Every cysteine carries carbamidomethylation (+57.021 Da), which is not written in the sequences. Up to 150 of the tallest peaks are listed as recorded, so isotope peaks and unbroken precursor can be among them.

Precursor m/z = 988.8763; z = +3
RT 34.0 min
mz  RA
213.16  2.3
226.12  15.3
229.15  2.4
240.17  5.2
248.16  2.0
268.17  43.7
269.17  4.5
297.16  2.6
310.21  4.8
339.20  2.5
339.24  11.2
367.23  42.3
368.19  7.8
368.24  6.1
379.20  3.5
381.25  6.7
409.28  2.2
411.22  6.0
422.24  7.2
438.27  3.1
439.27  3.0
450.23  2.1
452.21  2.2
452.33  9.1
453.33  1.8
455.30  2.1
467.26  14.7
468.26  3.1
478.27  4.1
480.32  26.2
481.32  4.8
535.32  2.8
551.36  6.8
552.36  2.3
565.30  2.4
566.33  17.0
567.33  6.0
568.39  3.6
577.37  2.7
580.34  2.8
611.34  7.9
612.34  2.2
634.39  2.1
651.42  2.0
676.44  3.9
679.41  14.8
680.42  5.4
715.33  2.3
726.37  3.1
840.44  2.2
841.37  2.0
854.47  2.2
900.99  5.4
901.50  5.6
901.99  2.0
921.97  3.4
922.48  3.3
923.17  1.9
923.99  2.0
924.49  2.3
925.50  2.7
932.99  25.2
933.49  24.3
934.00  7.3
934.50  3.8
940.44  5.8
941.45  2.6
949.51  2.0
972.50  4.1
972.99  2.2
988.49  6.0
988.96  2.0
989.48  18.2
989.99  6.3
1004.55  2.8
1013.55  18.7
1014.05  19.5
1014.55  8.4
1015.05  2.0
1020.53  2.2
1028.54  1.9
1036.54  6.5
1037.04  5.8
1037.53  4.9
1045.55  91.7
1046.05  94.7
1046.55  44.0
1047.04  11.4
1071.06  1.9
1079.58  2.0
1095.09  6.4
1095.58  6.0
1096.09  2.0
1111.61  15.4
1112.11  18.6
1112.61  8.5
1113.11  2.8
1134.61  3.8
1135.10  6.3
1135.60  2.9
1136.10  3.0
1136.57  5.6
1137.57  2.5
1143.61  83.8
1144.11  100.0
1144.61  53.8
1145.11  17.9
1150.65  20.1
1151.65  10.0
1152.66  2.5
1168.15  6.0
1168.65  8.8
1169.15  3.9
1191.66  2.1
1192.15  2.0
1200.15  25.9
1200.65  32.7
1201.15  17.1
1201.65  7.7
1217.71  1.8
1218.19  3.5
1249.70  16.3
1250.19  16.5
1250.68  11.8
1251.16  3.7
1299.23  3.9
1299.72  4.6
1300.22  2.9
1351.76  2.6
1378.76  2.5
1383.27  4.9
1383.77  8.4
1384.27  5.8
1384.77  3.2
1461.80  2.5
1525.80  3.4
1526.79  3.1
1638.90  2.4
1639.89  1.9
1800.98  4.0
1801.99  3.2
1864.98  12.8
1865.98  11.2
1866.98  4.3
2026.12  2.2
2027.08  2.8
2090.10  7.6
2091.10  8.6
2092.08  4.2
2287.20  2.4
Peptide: AQPAVVLPVPQPEIM(+15.99)EVPKAKDTVYTK 0.99
Molecular formula: C135H222N32O40S
Precursor mass error: +1.0 ppm
Intensity explained: 83%
Cleavages seen: 18 of 26
From protein: Beta-casein (CSN2, P05814)
Precursor neutral mass: 2963.607 Da
Stretches of unproven order: A1-Q2, P10-Q11, P12-I14, E16-V17, P18-K19, T23-V24, T26-K27
Peak annotations: int VL (213.16), int QP (226.12), y2 (248.16), int PAV (268.17), int PAV iso1 (269.17), b3 (297.16), int VLP (310.21), int PAVV (367.23), b4 (368.19), int PAVV iso1 (368.24), int VVLP (409.28), y3 (411.22), int PVPQ (422.24), a5 (439.27), int PQPE (452.21), b5 (467.26), int PAVVL (480.32), int PAVVL iso1 (481.32), int PQPEI (565.30), b6 (566.33), b6 iso1 (567.33), int PAVVLP (577.37), y5 (611.34), y5 iso1 (612.34), a7 (651.42), b7 (679.41), b7 iso1 (680.42), int PEIM(+15.99)EV (715.33), y6 (726.37), y7 (854.47), y16-CH4SO^2 (900.99), y16-CH4SO^2 iso1 (901.50), y16-CH4SO^2 iso2 (901.99), y16-H2O^2 (923.99), y16-H2O^2 iso1 (924.49), y8 (925.50), y16^2 (932.99), y16^2 iso1 (933.49), y16^2 iso2 (934.00), y16^2 iso3 (934.50), y18-CH4SO^2 (1013.55), y18-CH4SO^2 iso1 (1014.05), y18-CH4SO^2 iso2 (1014.55), y18-CH4SO^2 iso3 (1015.05), y18-H2O^2 (1036.54), y18-H2O^2 iso1 (1037.04), y18^2 (1045.55), y18^2 iso1 (1046.05), y18^2 iso2 (1046.55), y18^2 iso3 (1047.04), y19^2 (1095.09), y19^2 iso1 (1095.58), y19^2 iso2 (1096.09), b21-NH3^2 (1111.61), b21-NH3^2 iso1 (1112.11), b21-NH3^2 iso2 (1112.61), b21-NH3^2 iso3 (1113.11), y20-H2O^2 (1134.61), y20-NH3^2 (1135.10), y20-NH3^2 iso1 (1135.60), y20-NH3^2 iso2 (1136.10), y20^2 (1143.61), y20^2 iso1 (1144.11), y20^2 iso2 (1144.61), y20^2 iso3 (1145.11), y10 (1150.65), y10 iso1 (1151.65), y10 iso2 (1152.66), y21-CH4SO^2 (1168.15), y21-CH4SO^2 iso1 (1168.65), y21-CH4SO^2 iso2 (1169.15), y21^2 (1200.15), y21^2 iso1 (1200.65), y21^2 iso2 (1201.15), y21^2 iso3 (1201.65), y23^2 (1299.23), y23^2 iso1 (1299.72), y23^2 iso2 (1300.22), y12 (1378.76), y25^2 (1383.27), y25^2 iso1 (1383.77), y25^2 iso2 (1384.27), y25^2 iso3 (1384.77), y13-CH4SO (1461.80), y13 (1525.80), y13 iso1 (1526.79), y16-CH4SO (1800.98), y16-CH4SO iso1 (1801.99), y16 (1864.98), y16 iso1 (1865.98), y16 iso2 (1866.98), y18 (2090.10), y18 iso1 (2091.10)

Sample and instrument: The sample was taken from Homo sapiens. Sample conditions: material: breast milk. The fragmentation method was HCD.